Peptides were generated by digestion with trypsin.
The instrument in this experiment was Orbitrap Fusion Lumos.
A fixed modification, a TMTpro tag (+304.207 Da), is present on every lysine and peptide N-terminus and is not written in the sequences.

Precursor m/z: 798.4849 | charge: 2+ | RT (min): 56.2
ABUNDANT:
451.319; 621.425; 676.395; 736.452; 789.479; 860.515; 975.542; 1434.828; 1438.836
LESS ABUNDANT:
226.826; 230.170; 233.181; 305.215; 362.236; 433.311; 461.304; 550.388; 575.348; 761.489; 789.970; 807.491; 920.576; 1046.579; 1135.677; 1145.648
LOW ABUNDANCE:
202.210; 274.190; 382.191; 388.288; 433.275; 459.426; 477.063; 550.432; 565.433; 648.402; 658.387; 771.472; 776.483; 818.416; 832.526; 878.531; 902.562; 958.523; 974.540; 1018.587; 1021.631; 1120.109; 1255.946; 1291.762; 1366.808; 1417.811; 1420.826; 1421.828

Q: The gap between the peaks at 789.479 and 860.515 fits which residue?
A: Subtraction gives 71.036, which matches the residue mass of alanine (A) (71.037).

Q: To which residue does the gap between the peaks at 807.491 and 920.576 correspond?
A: The residue mass of leucine or isoleucine (L/I) is 113.084, which matches the gap of 113.085.

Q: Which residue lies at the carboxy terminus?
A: Lysine (K).

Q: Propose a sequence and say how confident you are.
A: GVNTLAN(deam)AVK (0.99)

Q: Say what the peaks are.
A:
y3 621.425
b7 975.542
b5 789.479
y4 736.452
y1 451.319
b6 860.515
b4 676.395
y5 807.491
y2 550.388
b8 1046.579
b2 461.304
b3 575.348
b1 362.236
b9 1145.648
cleaved tag 305.215
p-NH3(2+) 789.970
a5 761.489
a2 433.311
y6 920.576
a4 648.402
b5-H2O 771.472
b7-NH3 958.523
a8 1018.587
b4-H2O 658.387
a6 832.526

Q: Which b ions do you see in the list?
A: b1, b2, b3, b4, b5, b6, b7, b8 and b9.

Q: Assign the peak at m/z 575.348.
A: m/z 575.348 is b3: the first 3 residues (GVN), charge 1+.

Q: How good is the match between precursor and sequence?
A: Expected m/z 798.4843; deviation +0.8 ppm.

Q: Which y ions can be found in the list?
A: y1, y2, y3, y4, y5 and y6.